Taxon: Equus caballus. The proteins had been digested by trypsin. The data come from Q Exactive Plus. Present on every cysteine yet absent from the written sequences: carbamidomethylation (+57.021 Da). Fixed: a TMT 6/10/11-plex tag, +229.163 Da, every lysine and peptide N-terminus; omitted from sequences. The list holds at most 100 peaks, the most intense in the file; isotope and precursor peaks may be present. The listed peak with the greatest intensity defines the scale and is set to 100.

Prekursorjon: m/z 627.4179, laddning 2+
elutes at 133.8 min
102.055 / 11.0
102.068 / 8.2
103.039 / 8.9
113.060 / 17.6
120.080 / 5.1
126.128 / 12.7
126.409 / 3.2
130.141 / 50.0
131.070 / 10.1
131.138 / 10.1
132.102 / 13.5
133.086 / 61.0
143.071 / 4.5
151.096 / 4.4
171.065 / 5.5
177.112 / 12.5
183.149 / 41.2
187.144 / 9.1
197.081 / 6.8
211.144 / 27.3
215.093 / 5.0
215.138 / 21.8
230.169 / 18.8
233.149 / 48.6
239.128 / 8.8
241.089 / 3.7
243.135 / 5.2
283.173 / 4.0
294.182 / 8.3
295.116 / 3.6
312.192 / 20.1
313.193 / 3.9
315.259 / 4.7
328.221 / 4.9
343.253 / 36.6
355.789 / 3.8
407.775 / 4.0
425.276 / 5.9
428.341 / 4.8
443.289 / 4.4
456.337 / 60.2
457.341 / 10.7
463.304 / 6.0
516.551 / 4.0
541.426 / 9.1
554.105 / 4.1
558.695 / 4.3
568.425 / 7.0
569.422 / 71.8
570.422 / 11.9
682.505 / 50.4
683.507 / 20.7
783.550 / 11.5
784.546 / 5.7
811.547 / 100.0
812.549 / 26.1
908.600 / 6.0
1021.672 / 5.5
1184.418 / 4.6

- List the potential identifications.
  LLILEPLTL
How sure: 99%

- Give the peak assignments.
  b5	811.547
b3	569.422
b2	456.337
b4	682.505
reporter	130.141
y2	233.149
internal-PL-CO	183.149
b1	343.253
internal-PL	211.144
b5 M+1	812.549
y2-H2O	215.138
b4 M+1	683.507
internal-PLT	312.192
whole tag	230.169
y1	132.102
reporter	126.128
b3 M+1	570.422
a5	783.550
Imm-E	102.055
b2 M+1	457.341
reporter	131.138
a3	541.426
internal-PLT-H2O	294.182
b6	908.600
y4-H2O	425.276
internal-LE	243.135
y3-H2O	328.221
a2	428.341
a1	315.259
y4	443.289
internal-PLT M+1	313.193

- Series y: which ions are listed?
  y1, y2 and y4.

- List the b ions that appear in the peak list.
  b1, b2, b3, b4, b5 and b6.